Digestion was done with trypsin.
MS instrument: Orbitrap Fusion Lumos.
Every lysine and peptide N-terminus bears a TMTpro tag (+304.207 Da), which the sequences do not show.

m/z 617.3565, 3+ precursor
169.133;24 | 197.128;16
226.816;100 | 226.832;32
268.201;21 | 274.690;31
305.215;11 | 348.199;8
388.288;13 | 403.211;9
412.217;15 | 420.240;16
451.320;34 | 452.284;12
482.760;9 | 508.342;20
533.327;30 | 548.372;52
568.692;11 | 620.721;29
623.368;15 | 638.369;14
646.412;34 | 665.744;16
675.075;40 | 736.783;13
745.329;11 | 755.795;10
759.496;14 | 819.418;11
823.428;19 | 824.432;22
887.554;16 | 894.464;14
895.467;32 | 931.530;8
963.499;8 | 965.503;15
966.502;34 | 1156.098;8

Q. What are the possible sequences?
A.
* DLILQPDQDGK (near certain, 99%)

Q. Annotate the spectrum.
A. 451.32 y1, 646.41 b3, 533.33 b2, 508.34 y2, 420.24 b1, 887.55 b5, 623.37 y3, 759.50 b4, 452.28 int(ILQP), 305.22 cleaved tag, 963.50 y6

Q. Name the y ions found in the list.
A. y1, y2, y3 and y6.

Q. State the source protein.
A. Uncharacterized protein (Bd2429, Q6MKG4), residues 930 to 940.